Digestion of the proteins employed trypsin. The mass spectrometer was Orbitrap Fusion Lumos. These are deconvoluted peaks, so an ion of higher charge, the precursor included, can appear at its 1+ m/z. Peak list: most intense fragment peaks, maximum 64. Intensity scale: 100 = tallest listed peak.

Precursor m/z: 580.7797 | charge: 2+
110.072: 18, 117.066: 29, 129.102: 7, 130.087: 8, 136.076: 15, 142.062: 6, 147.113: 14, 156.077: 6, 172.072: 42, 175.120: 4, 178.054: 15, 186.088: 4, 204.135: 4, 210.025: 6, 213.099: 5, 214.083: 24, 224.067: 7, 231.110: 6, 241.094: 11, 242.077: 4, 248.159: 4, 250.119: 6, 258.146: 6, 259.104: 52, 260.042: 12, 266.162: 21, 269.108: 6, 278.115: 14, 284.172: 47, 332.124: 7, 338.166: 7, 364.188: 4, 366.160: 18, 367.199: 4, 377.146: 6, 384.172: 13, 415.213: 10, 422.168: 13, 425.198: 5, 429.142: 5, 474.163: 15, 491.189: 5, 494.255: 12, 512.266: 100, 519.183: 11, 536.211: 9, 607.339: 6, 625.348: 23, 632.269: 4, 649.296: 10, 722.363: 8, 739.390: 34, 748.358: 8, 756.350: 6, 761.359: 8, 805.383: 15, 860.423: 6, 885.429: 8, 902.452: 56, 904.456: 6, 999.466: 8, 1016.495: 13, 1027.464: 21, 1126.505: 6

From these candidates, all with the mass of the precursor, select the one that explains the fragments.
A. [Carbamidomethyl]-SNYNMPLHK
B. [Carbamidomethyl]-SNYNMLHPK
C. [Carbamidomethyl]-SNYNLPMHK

C fits best. Series b and y, matched ions: 9 for A, 8 for B and 12 for C.

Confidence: strong
Labelled peaks:
immonium H: 110.07
a1: 117.07
y1-H2O: 129.10
y1-NH3: 130.09
immonium Y: 136.08
y1: 147.11
a2: 231.11
b2-H2O: 241.09
b2-NH3: 242.08
internal NY-CO: 250.12
b2: 259.10
y2-H2O: 266.16
internal MH: 269.11
internal NY: 278.12
y2: 284.17
internal PMH: 366.16
y3: 415.21
b3: 422.17
y4-H2O: 494.26
y4: 512.27
b4-NH3: 519.18
b4: 536.21
y5: 625.35
b5-NH3: 632.27
b5: 649.30
y6-NH3: 722.36
y6: 739.39
y7-NH3: 885.43
y7: 902.45
y8-NH3: 999.47
y8: 1016.50